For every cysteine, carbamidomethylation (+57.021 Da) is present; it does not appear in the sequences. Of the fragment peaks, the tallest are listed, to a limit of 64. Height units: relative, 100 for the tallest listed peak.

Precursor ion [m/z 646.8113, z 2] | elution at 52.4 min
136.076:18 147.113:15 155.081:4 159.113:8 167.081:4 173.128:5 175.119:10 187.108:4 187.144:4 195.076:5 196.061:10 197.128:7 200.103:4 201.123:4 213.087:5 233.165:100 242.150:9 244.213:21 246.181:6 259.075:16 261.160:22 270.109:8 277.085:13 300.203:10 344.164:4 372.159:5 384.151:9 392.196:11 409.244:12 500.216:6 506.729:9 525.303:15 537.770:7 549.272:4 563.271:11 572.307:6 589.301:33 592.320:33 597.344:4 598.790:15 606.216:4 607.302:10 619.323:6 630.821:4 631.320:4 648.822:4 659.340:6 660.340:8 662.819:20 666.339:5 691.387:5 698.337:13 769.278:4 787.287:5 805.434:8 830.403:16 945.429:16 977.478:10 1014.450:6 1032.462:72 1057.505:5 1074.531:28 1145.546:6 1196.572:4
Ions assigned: y1 +K (147.113); y2 +V (246.181); y3 +Y (409.244); y4 +Y (572.307); y5 +S (659.340); y7 +GN (830.403); y8 +N(+0.98) (945.429); y9 +S (1032.462); y10 +L (1145.546); b2 +FL (261.160); y9-H2O (1014.450); a2 (233.165); imm. Y (136.076)
Likeliest peptide: FLSN(+0.98)GNSYYVK - high
PTMs: deamidation on N4
Elemental formula: C60H85N13O19
Bonds covered: 9 of 10
Protein: Uncharacterized protein (EHI_104740, C4LZ82)
Residues: 45-55
Organism: Entamoeba histolytica
Neutral mass: 1291.608 Da

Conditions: The sample was obtained from Entamoeba histolytica HM-1:IMSS. Cleavage enzyme: trypsin. The data come from Orbitrap Fusion Lumos.